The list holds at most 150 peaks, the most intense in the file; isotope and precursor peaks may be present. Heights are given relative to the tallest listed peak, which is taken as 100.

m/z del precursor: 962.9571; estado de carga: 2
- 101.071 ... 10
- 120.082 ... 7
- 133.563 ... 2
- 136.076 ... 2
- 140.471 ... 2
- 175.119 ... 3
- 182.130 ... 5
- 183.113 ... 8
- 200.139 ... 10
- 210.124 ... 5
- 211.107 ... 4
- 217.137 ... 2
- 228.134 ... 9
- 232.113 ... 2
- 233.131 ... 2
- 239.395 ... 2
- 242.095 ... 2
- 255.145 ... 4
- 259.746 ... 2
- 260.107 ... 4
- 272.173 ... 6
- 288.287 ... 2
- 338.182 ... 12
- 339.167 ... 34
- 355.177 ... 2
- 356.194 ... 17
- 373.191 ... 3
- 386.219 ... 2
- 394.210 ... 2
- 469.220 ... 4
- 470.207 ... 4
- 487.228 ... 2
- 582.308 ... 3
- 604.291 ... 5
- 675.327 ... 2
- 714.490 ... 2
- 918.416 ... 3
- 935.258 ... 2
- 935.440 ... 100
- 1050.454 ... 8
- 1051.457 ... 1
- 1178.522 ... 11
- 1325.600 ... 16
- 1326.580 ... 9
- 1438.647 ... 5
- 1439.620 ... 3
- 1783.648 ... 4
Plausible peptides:
1) QVQMIFQDPYASMNPR (confident)
Mods: none
Elemental formula: C84H129N23O25S2
Monoisotopic mass: 1923.8971 Da
Precursor error: +1.3 ppm
Share of listed intensity explained: 84%
Backbone bonds with an ion: 12 of 15
Order taken from the database: Q1-V2, P9-Y10, S12-M13
Fragment assignments:
935.440  y8
339.167  b3-NH3
356.194  b3
1325.600  y11
338.182  b3-H2O
1178.522  y10
101.071  a1
200.139  a2
228.134  b2
1050.454  y9
120.082  immonium F
272.173  y2
210.124  b2-H2O
604.291  y5
469.220  b4-H2O
470.207  b4-NH3
255.145  y2-NH3
211.107  b2-NH3
260.107  QM internal
582.308  b5-H2O
918.416  y8-NH3
175.119  y1
373.191  QMI internal
487.228  b4
136.076  immonium Y
675.327  y6
386.219  y3
232.113  QM-CO internal
1051.457  y9 M+1

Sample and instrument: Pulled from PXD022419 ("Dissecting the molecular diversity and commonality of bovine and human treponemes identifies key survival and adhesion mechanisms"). Comparative genomics of bovine digital dermatitis treponemes, human treponemes and a bovine gastrointestinal treponeme, supported by shotgun proteomics of the sequenced strains grown in routine culture. Proteomes were used to confirm expression of genes unique to bovine strains, such as the phosphate utilisation cluster and the mannuronic acid sugar pathway. Conditions of this sample: organism: Treponema pedis; material: cell pellet. Cleaved with trypsin. Run on Q Exactive.